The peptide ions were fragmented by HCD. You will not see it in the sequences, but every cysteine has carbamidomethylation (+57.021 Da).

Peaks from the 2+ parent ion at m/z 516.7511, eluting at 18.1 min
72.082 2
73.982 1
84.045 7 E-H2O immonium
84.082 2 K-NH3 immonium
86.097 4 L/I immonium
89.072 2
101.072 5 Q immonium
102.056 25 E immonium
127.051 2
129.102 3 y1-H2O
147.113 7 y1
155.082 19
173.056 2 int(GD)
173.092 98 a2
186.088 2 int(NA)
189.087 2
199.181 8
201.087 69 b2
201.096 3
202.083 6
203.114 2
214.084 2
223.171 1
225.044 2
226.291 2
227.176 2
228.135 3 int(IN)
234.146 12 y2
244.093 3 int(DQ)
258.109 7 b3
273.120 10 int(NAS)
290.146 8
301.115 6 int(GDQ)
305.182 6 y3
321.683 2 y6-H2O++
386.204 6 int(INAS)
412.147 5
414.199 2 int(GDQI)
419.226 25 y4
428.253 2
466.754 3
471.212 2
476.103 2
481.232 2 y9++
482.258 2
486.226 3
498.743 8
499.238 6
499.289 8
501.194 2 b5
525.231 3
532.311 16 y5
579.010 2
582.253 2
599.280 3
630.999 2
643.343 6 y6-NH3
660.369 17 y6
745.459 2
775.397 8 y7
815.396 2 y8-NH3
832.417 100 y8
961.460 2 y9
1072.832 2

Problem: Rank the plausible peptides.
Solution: AEGDQINASK (prob. 0.99)

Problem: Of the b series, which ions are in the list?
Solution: b2, b3 and b5.